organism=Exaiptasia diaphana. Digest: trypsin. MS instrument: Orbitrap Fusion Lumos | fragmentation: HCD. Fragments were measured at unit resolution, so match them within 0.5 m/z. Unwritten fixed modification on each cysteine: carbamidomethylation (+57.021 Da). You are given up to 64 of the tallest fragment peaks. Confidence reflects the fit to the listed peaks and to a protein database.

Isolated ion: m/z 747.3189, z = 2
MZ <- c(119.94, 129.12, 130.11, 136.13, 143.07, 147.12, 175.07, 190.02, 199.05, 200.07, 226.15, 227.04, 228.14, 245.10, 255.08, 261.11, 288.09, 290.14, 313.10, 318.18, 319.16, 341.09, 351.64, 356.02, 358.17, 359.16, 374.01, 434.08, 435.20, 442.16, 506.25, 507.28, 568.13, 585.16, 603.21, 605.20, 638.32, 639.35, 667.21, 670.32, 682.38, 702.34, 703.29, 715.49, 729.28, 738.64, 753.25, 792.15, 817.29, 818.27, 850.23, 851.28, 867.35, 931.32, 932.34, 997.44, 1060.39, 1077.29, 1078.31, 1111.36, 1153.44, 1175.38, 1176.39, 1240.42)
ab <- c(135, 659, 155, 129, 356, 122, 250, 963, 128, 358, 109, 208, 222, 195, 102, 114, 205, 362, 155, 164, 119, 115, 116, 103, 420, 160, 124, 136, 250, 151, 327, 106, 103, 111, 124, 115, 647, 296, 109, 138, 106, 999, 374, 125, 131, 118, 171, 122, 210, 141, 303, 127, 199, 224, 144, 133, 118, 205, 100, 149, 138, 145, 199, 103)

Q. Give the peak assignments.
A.
175.07	y1
288.09	y2
435.20	y3
506.25	y4
605.20	y5
702.34	y6
351.64	y6²⁺
817.29	y7
931.32	y8
1060.39	y9
1175.38	y10
190.02	b1
434.08	b3
792.15	b6
507.28	y4 isotope
703.29	y6 isotope
818.27	y7 isotope
932.34	y8 isotope

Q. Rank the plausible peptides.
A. (+42.01)-M(+15.99)EDENDPVAM(+15.99)LR (prob. 99%)

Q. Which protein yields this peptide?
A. Myosin heavy chain (A0A913XA98), residues 1 to 12; number of other genes with the same peptide: 1.